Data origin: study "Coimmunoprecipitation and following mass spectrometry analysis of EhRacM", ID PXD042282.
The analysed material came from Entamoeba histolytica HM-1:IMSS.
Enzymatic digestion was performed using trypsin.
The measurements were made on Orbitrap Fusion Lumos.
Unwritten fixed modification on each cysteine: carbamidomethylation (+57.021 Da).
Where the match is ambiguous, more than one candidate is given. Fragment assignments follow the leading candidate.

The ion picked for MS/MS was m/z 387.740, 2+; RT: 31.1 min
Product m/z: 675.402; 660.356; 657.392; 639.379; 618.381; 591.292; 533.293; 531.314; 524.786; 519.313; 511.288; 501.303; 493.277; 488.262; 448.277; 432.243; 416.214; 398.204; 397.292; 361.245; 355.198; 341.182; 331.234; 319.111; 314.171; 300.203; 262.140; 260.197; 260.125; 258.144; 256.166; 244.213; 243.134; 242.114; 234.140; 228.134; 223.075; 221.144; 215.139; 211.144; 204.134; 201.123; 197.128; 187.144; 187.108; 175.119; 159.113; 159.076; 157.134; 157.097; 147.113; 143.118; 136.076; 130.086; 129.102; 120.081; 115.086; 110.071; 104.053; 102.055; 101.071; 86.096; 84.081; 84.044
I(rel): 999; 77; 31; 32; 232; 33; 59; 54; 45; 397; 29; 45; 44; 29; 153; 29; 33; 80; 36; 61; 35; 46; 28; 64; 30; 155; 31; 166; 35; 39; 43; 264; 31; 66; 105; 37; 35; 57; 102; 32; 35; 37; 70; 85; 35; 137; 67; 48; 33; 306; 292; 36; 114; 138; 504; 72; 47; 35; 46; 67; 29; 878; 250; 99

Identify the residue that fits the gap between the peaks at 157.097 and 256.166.
Peak-to-peak difference 99.069; matches valine (V), residue mass 99.068.

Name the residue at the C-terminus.
Lysine, written K.

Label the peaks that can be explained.
147.113 is y1 +K; 260.197 is y2 +I; 361.245 is y3 +T; 448.277 is y4 +S; 519.313 is y5 +A; 618.381 is y6 +V; 675.402 is y7 +G; 157.097 is b2 +VG; 256.166 is b3 +V; 130.086 is y1-NH3; 501.303 is y5-H2O; 657.392 is y7-H2O; 129.102 is a2; 159.076 is int. AS; 187.144 is int. TI-CO; 197.128 is int. TI-H2O; 215.139 is int. TI; 228.134 is int. GVA; 242.114 is int. AST-H2O; 258.144 is int. VAS; 260.125 is int. AST; 84.081 is immonium K-NH3; 86.096 is immonium L/I

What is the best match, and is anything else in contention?
VGVASTIK
Assignment confidence: 0.99

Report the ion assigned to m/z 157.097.
The peak at m/z 157.097 is the ion b2, which here means the first 2 residues (VG), charge 1+.